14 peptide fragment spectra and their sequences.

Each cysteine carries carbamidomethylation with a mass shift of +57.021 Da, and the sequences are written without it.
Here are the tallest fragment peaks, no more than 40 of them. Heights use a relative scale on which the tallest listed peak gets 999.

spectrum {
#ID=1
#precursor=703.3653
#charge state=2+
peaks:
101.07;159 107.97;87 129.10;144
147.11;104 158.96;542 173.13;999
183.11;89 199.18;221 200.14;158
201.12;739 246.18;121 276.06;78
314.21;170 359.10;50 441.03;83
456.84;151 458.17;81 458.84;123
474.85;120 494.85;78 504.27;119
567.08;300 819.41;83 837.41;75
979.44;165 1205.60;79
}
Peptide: TVIICDTVEEVK
P(correct): 0.99
Modifications: only the fixed ones; Precursor mass error: -0.7 ppm; Cleavages seen: 7 of 11; Observed mass: 1404.716 Da
Peak identities: 129.10 y1-18, 147.11 y1, 173.13 a2, 183.11 b2-18, 201.12 b2, 246.18 y2, 276.06 CD internal, 314.21 b3, 504.27 y4, 819.41 y7, 979.44 y8, 1205.60 y10

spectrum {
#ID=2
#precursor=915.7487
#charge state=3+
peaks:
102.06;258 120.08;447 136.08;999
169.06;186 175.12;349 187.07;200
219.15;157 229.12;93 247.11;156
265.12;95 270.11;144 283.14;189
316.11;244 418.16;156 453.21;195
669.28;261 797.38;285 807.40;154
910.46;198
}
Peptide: EGEYFVEYDGGNTFNILKTDYDR
P(correct): 0.90
Modifications: none; Precursor mass error: +0.0 ppm; Cleavages seen: 8 of 22; Observed mass: 2744.224 Da
Peak identities: 102.06 a1, 120.08 immonium F, 136.08 immonium Y, 169.06 b2-18, 175.12 y1, 187.07 b2, 229.12 VE internal, 316.11 b3, 453.21 y3, 669.28 y5, 797.38 y6, 807.40 y14^2, 910.46 y7

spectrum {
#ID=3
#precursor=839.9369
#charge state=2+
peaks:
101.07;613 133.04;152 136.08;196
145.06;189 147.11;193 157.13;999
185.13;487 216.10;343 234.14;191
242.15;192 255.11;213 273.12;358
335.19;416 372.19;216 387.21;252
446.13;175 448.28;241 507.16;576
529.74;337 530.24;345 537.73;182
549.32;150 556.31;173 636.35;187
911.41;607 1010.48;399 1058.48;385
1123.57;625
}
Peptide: AIGSQVLVDCSTLTSK
P(correct): 0.99
Modifications: only the fixed ones; Precursor mass error: -0.9 ppm; Cleavages seen: 11 of 15; Observed mass: 1677.859 Da
Peak identities: 101.07 immonium Q, 133.04 immonium C(cam), 145.06 GS internal, 147.11 y1, 157.13 a2, 185.13 b2, 216.10 SQ internal, 234.14 y2, 242.15 b3, 255.11 GSQ-18 internal, 273.12 GSQ internal, 335.19 y3, 372.19 GSQV internal, 448.28 y4, 549.32 y5, 556.31 b6, 636.35 y6, 911.41 y8, 1010.48 y9, 1123.57 y10

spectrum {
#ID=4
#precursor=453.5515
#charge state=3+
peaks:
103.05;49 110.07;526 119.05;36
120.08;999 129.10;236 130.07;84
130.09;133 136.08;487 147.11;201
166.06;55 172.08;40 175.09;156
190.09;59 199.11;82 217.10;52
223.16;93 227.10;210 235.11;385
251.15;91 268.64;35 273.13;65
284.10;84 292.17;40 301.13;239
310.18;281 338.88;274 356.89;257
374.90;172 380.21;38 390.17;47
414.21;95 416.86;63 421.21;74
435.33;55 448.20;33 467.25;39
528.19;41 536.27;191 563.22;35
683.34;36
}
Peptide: DFYHLFPEYK
P(correct): 0.99
Modifications: none; Precursor mass error: -1.2 ppm; Cleavages seen: 6 of 9; Observed mass: 1357.633 Da
Peak identities: 110.07 immonium H, 120.08 immonium F, 129.10 y1-18, 130.09 y1-17, 136.08 immonium Y, 147.11 y1, 199.11 PE-28 internal, 223.16 HL-28 internal, 227.10 PE internal, 235.11 a2, 251.15 HL internal, 268.64 y4^2, 273.13 YH-28 internal, 292.17 y2-18, 301.13 YH internal, 310.18 y2, 390.17 PEY internal, 414.21 YHL internal, 421.21 y3-18, 448.20 FYH internal, 467.25 y7^2, 536.27 y4, 563.22 b4, 683.34 y5

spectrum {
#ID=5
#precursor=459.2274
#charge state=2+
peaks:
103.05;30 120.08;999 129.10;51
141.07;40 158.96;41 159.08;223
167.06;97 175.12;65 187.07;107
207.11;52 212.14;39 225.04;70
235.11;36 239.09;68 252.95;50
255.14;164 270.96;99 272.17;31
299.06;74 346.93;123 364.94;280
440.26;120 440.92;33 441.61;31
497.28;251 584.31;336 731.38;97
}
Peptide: DAFSGPAPR
P(correct): 0.99
Modifications: none; Precursor mass error: -0.0 ppm; Cleavages seen: 6 of 8; Observed mass: 916.440 Da
Peak identities: 120.08 immonium F, 159.08 a2, 175.12 y1, 187.07 b2, 207.11 FS-28 internal, 235.11 FS internal, 255.14 y2-17, 272.17 y2, 440.26 y4, 497.28 y5, 584.31 y6, 731.38 y7

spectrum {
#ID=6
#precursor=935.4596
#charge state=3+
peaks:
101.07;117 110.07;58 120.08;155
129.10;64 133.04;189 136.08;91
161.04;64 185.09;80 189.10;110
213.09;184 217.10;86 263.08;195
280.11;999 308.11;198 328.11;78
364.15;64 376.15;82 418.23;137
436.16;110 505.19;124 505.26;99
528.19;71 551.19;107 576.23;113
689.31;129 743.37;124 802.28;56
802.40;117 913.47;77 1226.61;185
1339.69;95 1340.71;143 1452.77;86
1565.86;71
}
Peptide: CFQDPDYEALLLIAQNGLHTSPSSK
P(correct): 0.90
Modifications: only the fixed ones; Precursor mass error: +2.9 ppm; Cleavages seen: 11 of 24; Observed mass: 2803.357 Da
Peak identities: 101.07 immonium Q, 110.07 immonium H, 120.08 immonium F, 129.10 y1-18, 133.04 a1, 136.08 immonium Y, 185.09 SP internal, 213.09 DP internal, 280.11 a2, 308.11 b2, 328.11 DPD internal, 364.15 YEA internal, 376.15 PDY internal, 418.23 y4, 436.16 b3, 505.19 PDYE internal, 505.26 y5, 551.19 b4, 576.23 PDYEA internal, 689.31 PDYEAL internal, 743.37 y7, 913.47 y9, 1226.61 y12, 1339.69 y13, 1452.77 y14, 1565.86 y15

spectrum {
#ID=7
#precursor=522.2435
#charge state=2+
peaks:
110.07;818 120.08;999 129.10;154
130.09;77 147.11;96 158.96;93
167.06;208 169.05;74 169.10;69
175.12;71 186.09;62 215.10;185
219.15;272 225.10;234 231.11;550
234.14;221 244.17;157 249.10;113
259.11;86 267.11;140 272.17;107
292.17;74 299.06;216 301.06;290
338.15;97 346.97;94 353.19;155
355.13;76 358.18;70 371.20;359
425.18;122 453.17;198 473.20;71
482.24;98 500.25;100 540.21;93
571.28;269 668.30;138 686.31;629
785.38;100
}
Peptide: [Gln->pyro-Glu]-QFVDAEHSK
P(correct): 0.99
Modifications: cyclisation to pyroglutamate on the N-terminus; Precursor mass error: +0.5 ppm; Cleavages seen: 7 of 8; Observed mass: 1042.472 Da
Peak identities: 110.07 immonium H, 120.08 immonium F, 129.10 y1-18, 130.09 y1-17, 147.11 y1, 215.10 VD internal, 225.10 HS internal, 231.11 a2, 234.14 y2, 249.10 EH-18 internal, 259.11 b2, 267.11 EH internal, 338.15 AEH internal, 353.19 y3-18, 358.18 b3, 371.20 y3, 425.18 AEHS internal, 453.17 DAEH internal, 473.20 b4, 482.24 y4-18, 500.25 y4, 571.28 y5, 668.30 y6-18, 686.31 y6, 785.38 y7

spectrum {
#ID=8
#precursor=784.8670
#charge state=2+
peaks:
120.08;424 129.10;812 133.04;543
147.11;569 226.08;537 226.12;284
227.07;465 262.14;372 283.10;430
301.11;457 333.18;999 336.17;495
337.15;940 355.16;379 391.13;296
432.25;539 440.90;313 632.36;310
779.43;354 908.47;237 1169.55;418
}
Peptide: ENGVCTEFSLVADK
P(correct): 0.99
Modifications: only the fixed ones; Precursor mass error: +0.4 ppm; Cleavages seen: 9 of 13; Observed mass: 1567.719 Da
Peak identities: 120.08 immonium F, 129.10 y1-18, 133.04 immonium C(cam), 147.11 y1, 226.08 b2-18, 227.07 b2-17, 262.14 y2, 283.10 b3-18, 301.11 b3, 333.18 y3, 391.13 CTE internal, 432.25 y4, 632.36 y6, 779.43 y7, 908.47 y8, 1169.55 y10

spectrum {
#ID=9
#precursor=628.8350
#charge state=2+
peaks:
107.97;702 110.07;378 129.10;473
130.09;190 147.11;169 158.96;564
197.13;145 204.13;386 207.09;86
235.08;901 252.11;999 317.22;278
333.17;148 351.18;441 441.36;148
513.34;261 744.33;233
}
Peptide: NHVYTEPVLGK
P(correct): 0.99
Modifications: none; Precursor mass error: -0.5 ppm; Cleavages seen: 6 of 10; Observed mass: 1255.655 Da
Peak identities: 110.07 immonium H, 129.10 y1-18, 130.09 y1-17, 147.11 y1, 197.13 PV internal, 204.13 y2, 235.08 b2-17, 252.11 b2, 317.22 y3, 333.17 b3-18, 351.18 b3, 513.34 y5, 744.33 b6

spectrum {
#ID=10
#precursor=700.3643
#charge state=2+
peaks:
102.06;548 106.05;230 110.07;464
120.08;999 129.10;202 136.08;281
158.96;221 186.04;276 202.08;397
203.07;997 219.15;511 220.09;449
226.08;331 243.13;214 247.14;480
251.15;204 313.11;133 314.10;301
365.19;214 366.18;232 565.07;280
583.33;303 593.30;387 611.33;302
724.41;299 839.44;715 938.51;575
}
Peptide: VFVQHIDVLENS
P(correct): 0.99
Modifications: none; Precursor mass error: -0.2 ppm; Cleavages seen: 7 of 11; Observed mass: 1398.714 Da
Peak identities: 102.06 immonium E, 106.05 y1, 110.07 immonium H, 120.08 immonium F, 202.08 y2-18, 203.07 y2-17, 219.15 a2, 220.09 y2, 243.13 LE internal, 247.14 b2, 251.15 HI internal, 365.19 VQH internal, 366.18 HID internal, 583.33 a5, 611.33 b5, 724.41 b6, 839.44 b7, 938.51 b8

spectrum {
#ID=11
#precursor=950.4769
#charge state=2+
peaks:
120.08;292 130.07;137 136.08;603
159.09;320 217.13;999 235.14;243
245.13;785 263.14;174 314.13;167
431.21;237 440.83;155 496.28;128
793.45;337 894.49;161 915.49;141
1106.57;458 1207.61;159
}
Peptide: VYPFWTPDTPLSSYVK
P(correct): 0.90
Modifications: none; Precursor mass error: -3.3 ppm; Cleavages seen: 6 of 15; Observed mass: 1898.939 Da
Peak identities: 120.08 immonium F, 136.08 immonium Y, 159.09 immonium W, 235.14 a2, 245.13 b2-18, 263.14 b2, 314.13 TPD internal, 431.21 PFW internal, 496.28 y4, 793.45 y7, 894.49 y8, 1106.57 y10, 1207.61 y11

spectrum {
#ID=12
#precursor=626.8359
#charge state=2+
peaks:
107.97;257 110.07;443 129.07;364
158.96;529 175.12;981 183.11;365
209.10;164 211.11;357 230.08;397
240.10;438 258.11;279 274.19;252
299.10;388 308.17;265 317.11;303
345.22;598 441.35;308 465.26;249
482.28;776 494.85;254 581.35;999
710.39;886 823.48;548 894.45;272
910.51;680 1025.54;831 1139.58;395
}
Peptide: INDSLEVHAVR
P(correct): 0.99
Modifications: none; Precursor mass error: +0.1 ppm; Cleavages seen: 10 of 10; Observed mass: 1251.657 Da
Peak identities: 110.07 immonium H, 175.12 y1, 209.10 HA internal, 211.11 b2-17, 230.08 ND internal, 274.19 y2, 299.10 NDS-18 internal, 308.17 VHA internal, 317.11 NDS internal, 345.22 y3, 465.26 y4-17, 482.28 y4, 581.35 y5, 710.39 y6, 823.48 y7, 910.51 y8, 1025.54 y9, 1139.58 y10

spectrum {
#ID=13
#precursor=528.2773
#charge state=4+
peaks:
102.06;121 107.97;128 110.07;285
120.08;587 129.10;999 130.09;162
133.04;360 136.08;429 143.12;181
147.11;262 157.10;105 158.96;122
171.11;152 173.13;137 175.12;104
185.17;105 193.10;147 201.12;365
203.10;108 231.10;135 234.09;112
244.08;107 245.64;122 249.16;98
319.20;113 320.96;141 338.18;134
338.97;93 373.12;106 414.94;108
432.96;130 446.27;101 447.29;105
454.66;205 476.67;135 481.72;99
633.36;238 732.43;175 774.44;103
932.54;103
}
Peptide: IKENGVCTEFSLVADKTAK
P(correct): 0.90
Modifications: only the fixed ones; Precursor mass error: +1.2 ppm; Cleavages seen: 6 of 18; Observed mass: 2109.080 Da
Peak identities: 102.06 immonium E, 120.08 immonium F, 129.10 y1-18, 130.09 y1-17, 133.04 immonium C(cam), 147.11 y1, 201.12 y2-17, 319.20 y3, 447.29 y4, 633.36 y6, 732.43 y7, 932.54 y9

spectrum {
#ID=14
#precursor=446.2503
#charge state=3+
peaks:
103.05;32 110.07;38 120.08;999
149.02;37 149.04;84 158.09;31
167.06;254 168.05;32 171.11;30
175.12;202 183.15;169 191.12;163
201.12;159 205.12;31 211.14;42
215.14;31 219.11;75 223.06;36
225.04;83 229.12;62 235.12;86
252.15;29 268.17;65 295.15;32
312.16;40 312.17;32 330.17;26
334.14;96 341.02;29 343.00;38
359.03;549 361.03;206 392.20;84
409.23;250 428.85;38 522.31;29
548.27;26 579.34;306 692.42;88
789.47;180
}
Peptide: FADLTPIGLPHR
P(correct): 0.99
Modifications: none; Precursor mass error: -0.6 ppm; Cleavages seen: 9 of 11; Observed mass: 1335.729 Da
Peak identities: 110.07 immonium H, 120.08 immonium F, 158.09 y1-17, 171.11 IG internal, 175.12 y1, 183.15 PI-28 internal, 191.12 a2, 201.12 DL-28 internal, 205.12 y3^2, 211.14 PI internal, 215.14 LT internal, 219.11 b2, 229.12 DL internal, 235.12 PH internal, 268.17 PIG internal, 295.15 y2-17, 312.16 DLT-18 internal, 312.17 y2, 330.17 DLT internal, 334.14 b3, 392.20 y3-17, 409.23 y3, 522.31 y4, 548.27 b5, 579.34 y5, 692.42 y6, 789.47 y7

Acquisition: The material is from Rattus norvegicus. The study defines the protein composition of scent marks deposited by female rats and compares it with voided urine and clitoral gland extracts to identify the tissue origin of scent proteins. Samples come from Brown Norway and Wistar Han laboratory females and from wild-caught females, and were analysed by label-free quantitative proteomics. The digestion used trypsin.